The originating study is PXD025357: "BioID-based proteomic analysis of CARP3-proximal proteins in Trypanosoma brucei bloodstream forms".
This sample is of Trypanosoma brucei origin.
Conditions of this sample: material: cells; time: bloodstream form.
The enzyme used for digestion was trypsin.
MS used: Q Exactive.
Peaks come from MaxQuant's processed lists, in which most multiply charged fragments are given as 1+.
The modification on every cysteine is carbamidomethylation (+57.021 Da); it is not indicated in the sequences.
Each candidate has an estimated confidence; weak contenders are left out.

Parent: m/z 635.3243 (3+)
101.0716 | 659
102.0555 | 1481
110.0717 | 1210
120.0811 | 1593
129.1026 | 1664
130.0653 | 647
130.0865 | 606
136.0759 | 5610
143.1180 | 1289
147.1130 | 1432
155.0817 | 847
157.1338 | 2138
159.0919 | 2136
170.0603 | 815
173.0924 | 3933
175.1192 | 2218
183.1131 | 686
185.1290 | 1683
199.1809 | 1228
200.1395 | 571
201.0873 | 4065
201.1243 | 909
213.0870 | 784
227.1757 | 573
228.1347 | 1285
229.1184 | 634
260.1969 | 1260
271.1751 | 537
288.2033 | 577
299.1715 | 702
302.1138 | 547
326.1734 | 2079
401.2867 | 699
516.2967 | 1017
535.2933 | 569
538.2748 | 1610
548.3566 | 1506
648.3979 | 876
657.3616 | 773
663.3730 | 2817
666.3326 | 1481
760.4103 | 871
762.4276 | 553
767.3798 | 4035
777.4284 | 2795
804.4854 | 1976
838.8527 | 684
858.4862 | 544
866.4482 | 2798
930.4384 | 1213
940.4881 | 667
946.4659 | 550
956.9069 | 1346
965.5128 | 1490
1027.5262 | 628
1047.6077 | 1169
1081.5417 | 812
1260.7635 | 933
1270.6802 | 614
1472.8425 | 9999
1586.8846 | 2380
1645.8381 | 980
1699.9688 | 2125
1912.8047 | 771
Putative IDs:
* GLVHQQVDSYNDFLLR (confidence 99%)
Modifications: none
Precursor error: -4.1 ppm
Share of listed intensity explained: 22%
Bond coverage: 9 of 15
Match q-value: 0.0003
Species: Trypanosoma brucei
Precursor neutral mass: 1902.951 Da
Order not fixed by the main ion series: G1-Q5, Q6-V7, N11-D12
Interpreted peaks: {"Imm-Q": 101.07, "Imm-H": 110.07, "Imm-F": 120.08, "Imm-Y": 136.08, "a2": 143.12, "y1": 175.12, "y2-NH3": 271.18, "y2": 288.20, "y3": 401.29, "b5": 535.29, "y4": 548.36, "b7": 762.43, "y6": 777.43, "y7": 940.49, "b9-H2O": 946.47, "y8": 1027.53}